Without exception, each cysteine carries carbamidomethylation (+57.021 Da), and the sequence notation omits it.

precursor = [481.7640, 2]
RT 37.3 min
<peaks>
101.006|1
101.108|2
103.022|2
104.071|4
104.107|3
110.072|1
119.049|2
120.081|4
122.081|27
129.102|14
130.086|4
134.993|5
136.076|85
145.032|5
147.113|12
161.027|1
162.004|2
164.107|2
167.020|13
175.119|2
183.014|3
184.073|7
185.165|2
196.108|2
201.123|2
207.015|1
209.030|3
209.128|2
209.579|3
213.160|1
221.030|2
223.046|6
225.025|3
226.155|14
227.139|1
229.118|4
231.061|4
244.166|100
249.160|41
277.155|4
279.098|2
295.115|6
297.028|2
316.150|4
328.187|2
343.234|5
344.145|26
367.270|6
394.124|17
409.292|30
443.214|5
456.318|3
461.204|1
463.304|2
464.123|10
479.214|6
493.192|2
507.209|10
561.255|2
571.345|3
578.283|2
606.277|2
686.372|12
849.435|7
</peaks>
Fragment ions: {"147.11": "y(1)", "244.17": "y(2)", "343.23": "y(3)", "456.32": "y(4)", "571.35": "y(5)", "686.37": "y(6)", "849.44": "y(7)", "277.16": "b(2)", "507.21": "b(4)", "129.10": "y(1)-H2O", "130.09": "y(1)-NH3", "226.16": "y(2)-H2O", "227.14": "y(2)-NH3", "249.16": "a(2)", "479.21": "a(4)", "185.17": "internal LV-CO", "201.12": "internal DL-CO", "213.16": "internal LV", "229.12": "internal DL", "231.06": "internal DD", "279.10": "internal YD", "328.19": "internal DLV", "344.15": "internal DDL", "394.12": "internal YDD", "443.21": "internal DDLV", "101.11": "imm. K", "136.08": "imm. Y"}
Call: LYDDLVPK, probability 99%
Mods: none; Monoisotopic mass: 961.5120 Da; Precursor error: +1.5 ppm; Cleavages seen: 7 of 7; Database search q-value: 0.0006; Precursor neutral mass: 961.513 Da; Stretches of unproven order: none

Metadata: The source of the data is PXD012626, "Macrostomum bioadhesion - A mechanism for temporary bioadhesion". In terms of species, the sample is from Macrostomum lignano. The sample: strain: DV1. Enzymatic digestion was performed using trypsin. These are HCD spectra acquired on Q Exactive.